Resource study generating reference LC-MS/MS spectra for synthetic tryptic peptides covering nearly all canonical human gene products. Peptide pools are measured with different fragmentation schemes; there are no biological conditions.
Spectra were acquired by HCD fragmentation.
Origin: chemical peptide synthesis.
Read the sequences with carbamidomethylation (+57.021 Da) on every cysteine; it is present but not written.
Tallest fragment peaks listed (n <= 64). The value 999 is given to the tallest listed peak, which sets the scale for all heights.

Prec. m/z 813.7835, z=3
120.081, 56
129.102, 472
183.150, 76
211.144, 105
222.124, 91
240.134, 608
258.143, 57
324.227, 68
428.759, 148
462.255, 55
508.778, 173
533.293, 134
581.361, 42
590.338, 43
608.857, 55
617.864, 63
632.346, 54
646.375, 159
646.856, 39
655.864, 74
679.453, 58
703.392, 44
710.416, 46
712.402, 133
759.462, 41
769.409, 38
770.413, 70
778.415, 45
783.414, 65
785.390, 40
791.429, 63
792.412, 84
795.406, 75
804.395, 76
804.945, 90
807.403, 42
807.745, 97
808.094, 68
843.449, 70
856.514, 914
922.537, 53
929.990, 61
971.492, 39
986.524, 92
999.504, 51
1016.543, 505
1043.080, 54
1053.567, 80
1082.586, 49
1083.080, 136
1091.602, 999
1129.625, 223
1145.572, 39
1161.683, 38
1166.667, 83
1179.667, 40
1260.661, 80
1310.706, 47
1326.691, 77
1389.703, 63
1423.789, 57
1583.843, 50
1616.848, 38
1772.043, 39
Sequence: EKPILKNLNEMLCPIIASEVK
Confidence: 99%
Monoisotopic mass: 2438.3277 Da
Mass error: +0.4 ppm
Cleavages seen: 14 of 20
Neutral mass: 2438.329 Da
Stretches of unproven order: E1-K2, K6-N7, L8-N9, S18-K21
Interpreted peaks:
120.081, 56 ?
129.102, 472 y1-H2O+
183.150, 76 internal PI-CO
211.144, 105 internal PI
222.124, 91 ?
240.134, 608 b2-H2O+
258.143, 57 b2+
324.227, 68 internal PIL
428.759, 148 y8++
462.255, 55 y4+
508.778, 173 y9++
533.293, 134 y5+
581.361, 42 b5+
590.338, 43 b10++
608.857, 55 ?
617.864, 63 ?
632.346, 54 ?
646.375, 159 y6+
646.856, 39 b11-H2O++
655.864, 74 b11++
679.453, 58 internal PILKNL
703.392, 44 b12-H2O++
710.416, 46 ?
712.402, 133 b12++
759.462, 41 y7+
769.409, 38 ?
770.413, 70 ?
778.415, 45 ?
783.414, 65 b13-H2O++
785.390, 40 ?
791.429, 63 ?
792.412, 84 b13++
795.406, 75 ?
804.395, 76 ?
804.945, 90 ?
807.403, 42 ?
807.745, 97 ?
808.094, 68 prec-NH3+++
843.449, 70 ?
856.514, 914 y8+
922.537, 53 ?
929.990, 61 y16++
971.492, 39 ?
986.524, 92 y17++
999.504, 51 y9-NH3+
1016.543, 505 y9+
1043.080, 54 y18++
1053.567, 80 ?
1082.586, 49 y19-H2O++
1083.080, 136 y19-NH3++
1091.602, 999 y19++
1129.625, 223 y10+
1145.572, 39 ?
1161.683, 38 ?
1166.667, 83 ?
1179.667, 40 b10+
1260.661, 80 y11+
1310.706, 47 b11+
1326.691, 77 ?
1389.703, 63 y12+
1423.789, 57 b12+
1583.843, 50 b13+
1616.848, 38 y14+
1772.043, 39 ?